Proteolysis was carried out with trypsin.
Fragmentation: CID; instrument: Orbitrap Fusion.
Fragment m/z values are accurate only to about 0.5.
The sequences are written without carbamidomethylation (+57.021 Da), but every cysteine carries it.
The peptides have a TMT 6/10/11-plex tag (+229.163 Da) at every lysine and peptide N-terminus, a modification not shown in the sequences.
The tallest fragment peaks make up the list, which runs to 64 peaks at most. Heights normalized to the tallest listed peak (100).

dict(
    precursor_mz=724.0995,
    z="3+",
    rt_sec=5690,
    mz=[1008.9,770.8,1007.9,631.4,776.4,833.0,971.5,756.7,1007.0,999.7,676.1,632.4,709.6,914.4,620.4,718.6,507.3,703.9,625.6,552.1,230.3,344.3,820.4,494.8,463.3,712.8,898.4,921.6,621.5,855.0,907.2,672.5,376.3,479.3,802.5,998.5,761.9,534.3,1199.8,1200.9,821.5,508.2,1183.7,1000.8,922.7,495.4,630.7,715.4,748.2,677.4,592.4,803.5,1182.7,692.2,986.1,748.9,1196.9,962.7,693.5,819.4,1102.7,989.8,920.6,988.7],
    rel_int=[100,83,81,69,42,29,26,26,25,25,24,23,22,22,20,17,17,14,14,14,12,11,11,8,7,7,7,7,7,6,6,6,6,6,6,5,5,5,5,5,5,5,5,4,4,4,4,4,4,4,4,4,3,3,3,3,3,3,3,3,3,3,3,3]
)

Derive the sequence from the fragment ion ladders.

The neutral mass calculated from the precursor m/z 724.0995 and charge 3+ is 2169.277 Da.

The y-ion series, read from the C-terminus, with a start of 19.018 (water plus a proton):
y1 376.3: +357.3 = K(+229.16)
y2 463.3: +87.0 = S
y3 534.3: +71.0 = A
y4 631.4: +97.1 = P
y5 988.7: +357.3 = K(+229.16)
y6 1102.7: +114.0 = N
From the final y ion to the full peptide (MH+): 1067.6 = a gap that this step does not resolve

b fragments, read from the N-terminus, starting with one proton (1.007):
b1 344.3: +343.3 = N with the terminal +229.16
b2 507.3: +163.0 = Y
b3 620.4: +113.1 = L/I
b5 820.4: +200.0 = possibly A + E, or L/I + S, or T + V (order not shown)
b6 921.6: +101.2 = T
b8 1182.7: +261.1 = possibly C(+57.02) + T, or F + N, or M(+15.99) + N (order not shown)

Across the two ladders, b 921.6 to the complement of y 1102.7: 147.0 = F

Combined: NYL<200.0>TFNKPASK. These steps give only the mass of each gap. Read L as L or I.

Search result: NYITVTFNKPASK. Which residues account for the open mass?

- TV: calculated 200.116, observed 200.0
Whole peptide: calculated 2169.277 Da, measured 2169.277.

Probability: 99%
Ion assignments:
344.3	b1
376.3	y1
463.3	y2
479.3	a2
494.8	y5²⁺
507.3	b2
508.2	b2 M+1
534.3	y3
552.1	y6²⁺
592.4	a3
620.4	b3
621.5	b3 M+1
625.6	y7²⁺
631.4	y4
632.4	y4 M+1
676.1	y8²⁺
770.8	b9²⁺
776.4	y10²⁺
802.5	b5-H2O
820.4	b5
821.5	b5 M+1
833.0	y11²⁺
914.4	y12²⁺
921.6	b6
922.7	b6 M+1
988.7	y5
1102.7	y6
1182.7	b8